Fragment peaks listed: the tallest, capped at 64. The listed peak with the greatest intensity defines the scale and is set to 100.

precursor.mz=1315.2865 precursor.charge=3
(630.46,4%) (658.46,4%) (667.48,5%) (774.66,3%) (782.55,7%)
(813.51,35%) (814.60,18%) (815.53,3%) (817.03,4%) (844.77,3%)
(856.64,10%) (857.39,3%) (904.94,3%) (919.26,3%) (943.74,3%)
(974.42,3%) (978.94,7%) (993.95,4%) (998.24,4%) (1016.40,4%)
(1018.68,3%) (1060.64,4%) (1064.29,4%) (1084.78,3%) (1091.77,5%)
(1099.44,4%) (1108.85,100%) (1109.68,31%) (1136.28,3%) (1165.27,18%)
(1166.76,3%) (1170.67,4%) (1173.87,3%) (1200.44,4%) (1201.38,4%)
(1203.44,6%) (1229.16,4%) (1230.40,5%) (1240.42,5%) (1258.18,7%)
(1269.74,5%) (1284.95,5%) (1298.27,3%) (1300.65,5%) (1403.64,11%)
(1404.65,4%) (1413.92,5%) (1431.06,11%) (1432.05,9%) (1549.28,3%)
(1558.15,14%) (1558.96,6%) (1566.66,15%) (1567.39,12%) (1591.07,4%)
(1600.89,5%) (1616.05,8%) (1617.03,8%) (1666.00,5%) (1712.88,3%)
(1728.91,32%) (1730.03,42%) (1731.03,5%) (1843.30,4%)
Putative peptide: KASQTNNPLESLFGGAIPNFGQNNEDEEEPPTEEIK
ID confidence: 0.90
Alternative assignments: -
Formula: C169H259N45O64
Monoisotopic mass: 3942.8395 Da
Precursor error: -0.5 ppm
Explained intensity: 57%
Protein's organism: Staphylococcus aureus
Precursor neutral mass: 3942.838 Da
Peak labels:
813.51,y7
658.46,y11(2+)
1108.85,y19(2+)
1165.27,y20(2+)
1229.16,y22(2+)
1600.89,y29(2+)
630.46,b6
1170.67,b11
1431.06,b13
1616.05,b16
1728.91,b17
1566.66,b29(2+)
1843.30,b34(2+)
1413.92,b13-NH3
814.60,y7+i
1432.05,b13+i
1617.03,b16+i
1730.03,b17+i

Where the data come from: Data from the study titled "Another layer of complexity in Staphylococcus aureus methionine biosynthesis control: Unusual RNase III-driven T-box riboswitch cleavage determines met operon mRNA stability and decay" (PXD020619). The sample comes from Staphylococcus aureus subsp. aureus str. Newman. Sample conditions: strain: Newman; material: cells; medium: chemically defined medium without methionine; treatment: methionine addition after methionine deprivation; dose: 10 mM methionine. Digested with trypsin. MS2 resolution: low (0.5 m/z tolerance).